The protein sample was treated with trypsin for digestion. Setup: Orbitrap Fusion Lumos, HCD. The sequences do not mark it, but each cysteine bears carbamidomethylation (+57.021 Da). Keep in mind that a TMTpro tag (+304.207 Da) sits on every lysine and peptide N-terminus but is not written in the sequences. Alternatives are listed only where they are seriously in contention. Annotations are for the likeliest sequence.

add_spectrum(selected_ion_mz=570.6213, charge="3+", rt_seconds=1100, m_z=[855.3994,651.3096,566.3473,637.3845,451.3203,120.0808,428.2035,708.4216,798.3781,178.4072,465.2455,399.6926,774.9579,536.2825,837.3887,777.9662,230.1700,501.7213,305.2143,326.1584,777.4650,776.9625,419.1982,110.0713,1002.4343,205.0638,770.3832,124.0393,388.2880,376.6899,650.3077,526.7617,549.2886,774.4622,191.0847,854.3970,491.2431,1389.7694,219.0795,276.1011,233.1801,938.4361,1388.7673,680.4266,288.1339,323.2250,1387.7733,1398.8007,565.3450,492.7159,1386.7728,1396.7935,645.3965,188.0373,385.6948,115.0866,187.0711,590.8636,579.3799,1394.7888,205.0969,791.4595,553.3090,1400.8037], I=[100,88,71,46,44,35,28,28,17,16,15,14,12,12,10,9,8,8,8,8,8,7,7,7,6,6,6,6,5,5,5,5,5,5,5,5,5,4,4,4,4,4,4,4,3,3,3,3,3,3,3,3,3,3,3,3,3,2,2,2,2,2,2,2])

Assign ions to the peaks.
y1 = 451.3203 | y2 = 566.3473 | y3 = 637.3845 | y4 = 708.4216 | b1 = 465.2455 | b2 = 536.2825 | b3 = 651.3096 | b4 = 798.3781 | b5 = 855.3994 | b6 = 1002.4343 | y5-CH4SO = 791.4595 | b5-H2O = 837.3887 | b6-CH4SO = 938.4361 | a4 = 770.3832 | prec-CH4SO+++ = 549.2886 | int(AD) = 187.0711 | int(M[Oxidation]A-CO) = 191.0847 | int(GM[Oxidation]) = 205.0638 | int(FG) = 205.0969 | int(M[Oxidation]A) = 219.0795 | int(GM[Oxidation]A) = 276.1011 | Imm-F = 120.0808 | whole tag = 305.2143

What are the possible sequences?
CADFGM[Oxidation]AADK
Probability: 0.99

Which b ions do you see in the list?
b1, b2, b3, b4, b5 and b6.

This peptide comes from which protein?
Propionyl-CoA carboxylase beta chain, mitochondrial (PCCB, P05166), residues 90 to 99.